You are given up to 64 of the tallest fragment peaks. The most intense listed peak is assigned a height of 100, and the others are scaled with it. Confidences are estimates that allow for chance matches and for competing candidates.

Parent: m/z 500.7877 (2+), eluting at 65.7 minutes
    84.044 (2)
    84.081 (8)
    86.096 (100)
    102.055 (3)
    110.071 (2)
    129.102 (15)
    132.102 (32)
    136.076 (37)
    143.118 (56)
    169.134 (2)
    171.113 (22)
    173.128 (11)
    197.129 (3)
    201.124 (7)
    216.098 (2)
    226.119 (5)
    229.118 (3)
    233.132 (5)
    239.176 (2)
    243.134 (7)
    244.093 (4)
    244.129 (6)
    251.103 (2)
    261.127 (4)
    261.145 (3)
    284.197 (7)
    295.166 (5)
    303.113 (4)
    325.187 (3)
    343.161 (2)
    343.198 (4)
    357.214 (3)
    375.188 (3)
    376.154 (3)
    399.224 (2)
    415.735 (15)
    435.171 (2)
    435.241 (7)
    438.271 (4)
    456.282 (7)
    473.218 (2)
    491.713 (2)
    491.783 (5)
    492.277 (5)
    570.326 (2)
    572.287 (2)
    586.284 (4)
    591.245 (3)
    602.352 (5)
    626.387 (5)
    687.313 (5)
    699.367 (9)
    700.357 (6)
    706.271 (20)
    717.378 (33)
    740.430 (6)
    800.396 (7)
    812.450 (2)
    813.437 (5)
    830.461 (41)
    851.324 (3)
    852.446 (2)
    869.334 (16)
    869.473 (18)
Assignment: GLIDKVNEL - confident
Mods: none | Molecular formula: C44H77N11O15 | Cleavages seen: 6 of 8 | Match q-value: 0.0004 | Organism: Homo sapiens | Neutral mass: 999.561 Da
Fragment annotation: 132.102 y1+ | 261.145 y2+ | 375.188 y3+ | 602.352 y5+ | 717.378 y6+ | 830.461 y7+ | 415.735 y7++ | 171.113 b2+ | 284.197 b3+ | 399.224 b4+ | 626.387 b6+ | 740.430 b7+ | 869.473 b8+ | 435.241 b8++ | 243.134 y2-H2O+ | 699.367 y6-H2O+ | 700.357 y6-NH3+ | 812.450 y7-H2O+ | 813.437 y7-NH3+ | 852.446 b8-NH3+ | 143.118 a2+ | 491.783 prec-H2O++ | 492.277 prec-NH3++ | 201.124 internal ID-CO | 216.098 internal NE-CO | 229.118 internal ID | 244.093 internal NE | 244.129 internal DK | 343.161 internal VNE | 343.198 internal DKV | 357.214 internal IDK | 456.282 internal IDKV | 84.044 imm(E-H2O) | 84.081 imm(K-NH3) | 86.096 imm(L/I) | 102.055 imm(E)

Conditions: The sample originates from Homo sapiens. The study characterises the HLA class I immunopeptidome of an Ewing sarcoma cell line expressing HLA-A*02:01 to find presented epitopes of the tumour-associated antigen LOXHD1. Cells were analysed before and after interferon gamma exposure, and the eluted peptides were fractionated into pools before LC-MS. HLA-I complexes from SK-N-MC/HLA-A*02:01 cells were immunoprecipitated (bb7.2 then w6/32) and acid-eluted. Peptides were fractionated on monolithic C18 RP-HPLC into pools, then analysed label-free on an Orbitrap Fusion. Experimental condition: run type: fraction series; strain: SK-N-MC expressing HLA-A*02:01; material: cells; health: Ewing sarcoma; treatment: interferon gamma; dose: 100 IU/mL; time: 24 h; extract: HLA class I peptides (bb7.2 immunoprecipitation); fraction: 10. The analysis was done without digesting the sample with a protease. Measured on Orbitrap Fusion (HCD).